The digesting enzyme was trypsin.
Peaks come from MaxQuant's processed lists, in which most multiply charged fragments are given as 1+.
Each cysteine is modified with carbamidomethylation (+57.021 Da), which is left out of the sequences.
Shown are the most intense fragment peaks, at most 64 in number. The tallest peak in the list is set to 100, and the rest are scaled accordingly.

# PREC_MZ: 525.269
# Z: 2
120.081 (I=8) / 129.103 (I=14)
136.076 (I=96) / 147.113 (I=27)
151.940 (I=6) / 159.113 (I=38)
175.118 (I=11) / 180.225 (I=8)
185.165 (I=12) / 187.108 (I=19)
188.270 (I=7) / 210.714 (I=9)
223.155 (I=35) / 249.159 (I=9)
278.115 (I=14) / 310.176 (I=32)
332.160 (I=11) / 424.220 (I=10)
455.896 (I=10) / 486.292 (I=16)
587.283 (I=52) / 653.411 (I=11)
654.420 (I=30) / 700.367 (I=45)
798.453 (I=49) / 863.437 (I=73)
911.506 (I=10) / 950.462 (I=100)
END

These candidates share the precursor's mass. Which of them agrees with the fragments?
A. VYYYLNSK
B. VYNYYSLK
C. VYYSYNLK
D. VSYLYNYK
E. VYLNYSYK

(D)
Matching the b and y ions to the spectrum gives 2 for A, 2 for B, 2 for C, 8 for D and 3 for E.

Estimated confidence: high
What each peak is: 950.462 (y7); 136.076 (imm. Y); 863.437 (y6); 587.283 (y4); 700.367 (y5); 159.113 (a2); 310.176 (y2); 147.113 (y1); 187.108 (b2); 278.115 (internal YN); 129.103 (y1-H2O); 332.160 (b3-H2O); 424.220 (y3)